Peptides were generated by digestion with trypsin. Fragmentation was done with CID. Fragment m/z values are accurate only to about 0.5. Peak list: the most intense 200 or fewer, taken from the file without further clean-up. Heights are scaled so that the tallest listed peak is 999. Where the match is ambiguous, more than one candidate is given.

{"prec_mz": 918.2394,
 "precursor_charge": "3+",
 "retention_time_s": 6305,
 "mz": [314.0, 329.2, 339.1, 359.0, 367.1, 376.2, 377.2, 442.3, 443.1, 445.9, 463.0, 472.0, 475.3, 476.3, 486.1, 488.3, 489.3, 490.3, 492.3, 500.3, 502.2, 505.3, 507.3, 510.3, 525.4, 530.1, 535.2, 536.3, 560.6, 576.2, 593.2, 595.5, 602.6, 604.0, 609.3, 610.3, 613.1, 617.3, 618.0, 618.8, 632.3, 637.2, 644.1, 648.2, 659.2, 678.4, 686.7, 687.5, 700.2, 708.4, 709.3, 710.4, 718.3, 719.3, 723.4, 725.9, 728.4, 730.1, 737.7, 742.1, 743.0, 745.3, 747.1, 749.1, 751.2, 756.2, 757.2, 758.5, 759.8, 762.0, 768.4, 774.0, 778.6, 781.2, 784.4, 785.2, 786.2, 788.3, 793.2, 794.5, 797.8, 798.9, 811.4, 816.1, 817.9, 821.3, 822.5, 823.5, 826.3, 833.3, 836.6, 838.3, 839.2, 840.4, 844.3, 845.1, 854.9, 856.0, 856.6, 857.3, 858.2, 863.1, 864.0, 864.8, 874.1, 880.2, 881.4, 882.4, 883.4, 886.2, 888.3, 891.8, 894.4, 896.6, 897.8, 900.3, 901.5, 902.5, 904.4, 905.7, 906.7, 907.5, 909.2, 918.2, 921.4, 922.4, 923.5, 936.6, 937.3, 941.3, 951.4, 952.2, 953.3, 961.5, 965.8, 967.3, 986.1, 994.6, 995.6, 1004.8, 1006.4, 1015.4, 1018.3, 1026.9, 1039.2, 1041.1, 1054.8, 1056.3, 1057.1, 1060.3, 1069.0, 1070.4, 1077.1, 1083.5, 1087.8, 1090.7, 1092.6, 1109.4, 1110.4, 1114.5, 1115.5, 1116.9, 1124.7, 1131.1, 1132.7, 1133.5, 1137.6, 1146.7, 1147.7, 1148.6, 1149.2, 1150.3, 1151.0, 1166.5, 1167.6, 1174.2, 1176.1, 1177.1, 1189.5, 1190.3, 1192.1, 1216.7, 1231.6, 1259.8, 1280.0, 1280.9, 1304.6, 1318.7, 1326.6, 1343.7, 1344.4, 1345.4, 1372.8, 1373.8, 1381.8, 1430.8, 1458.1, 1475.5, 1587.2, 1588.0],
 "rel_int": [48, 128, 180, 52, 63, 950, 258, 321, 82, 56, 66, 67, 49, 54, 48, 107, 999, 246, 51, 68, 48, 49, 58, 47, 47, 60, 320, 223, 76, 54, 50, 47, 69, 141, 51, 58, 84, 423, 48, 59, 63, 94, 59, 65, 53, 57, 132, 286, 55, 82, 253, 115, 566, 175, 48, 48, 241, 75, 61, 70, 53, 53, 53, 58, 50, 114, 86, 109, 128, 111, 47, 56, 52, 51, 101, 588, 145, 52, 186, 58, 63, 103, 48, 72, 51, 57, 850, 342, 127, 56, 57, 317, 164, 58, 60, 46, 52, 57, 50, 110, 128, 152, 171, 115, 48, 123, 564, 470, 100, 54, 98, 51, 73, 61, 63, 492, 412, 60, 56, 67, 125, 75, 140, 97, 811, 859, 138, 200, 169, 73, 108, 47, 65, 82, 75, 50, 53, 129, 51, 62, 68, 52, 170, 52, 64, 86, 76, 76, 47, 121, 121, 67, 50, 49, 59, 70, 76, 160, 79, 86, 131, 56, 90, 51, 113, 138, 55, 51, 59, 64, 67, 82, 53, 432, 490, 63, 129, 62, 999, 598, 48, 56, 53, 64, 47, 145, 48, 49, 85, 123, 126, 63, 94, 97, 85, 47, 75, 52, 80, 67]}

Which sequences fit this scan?
* [TMT6plex]-VLPGLLVPLQITLGDIYTQLK[TMT6plex] - 0.99

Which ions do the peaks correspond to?
329.2 (b1); 376.2 (y1); 377.2 (y1 iso1); 442.3 (b2); 443.1 (b2 iso1); 489.3 (y2); 490.3 (y2 iso1); 617.3 (y3); 709.3 (b5); 710.4 (b5 iso1); 718.3 (y4); 719.3 (y4 iso1); 728.4 (b12-H2O++); 811.4 (y12++); 822.5 (b6 or b14++); 880.2 (b15++); 881.4 (y5); 921.4 (b7); 936.6 (b16++); 994.6 (y6); 995.6 (y6 iso1); 1018.3 (b17++); 1069.0 (b18++); 1109.4 (y7); 1110.4 (y7 iso1); 1132.7 (b19++); 1148.6 (y8-H2O); 1166.5 (y8); 1189.5 (b20++); 1259.8 (b10); 1372.8 (b11); 1373.8 (b11 iso1)

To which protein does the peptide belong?
Putative RNA polymerase II subunit B1 CTD phosphatase RPAP2 (RPAP2, Q8IXW5), residues 513 to 533.

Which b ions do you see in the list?
b1, b2, b5, b7, b10, b11, b15, b16, b17, b18, b19 and b20.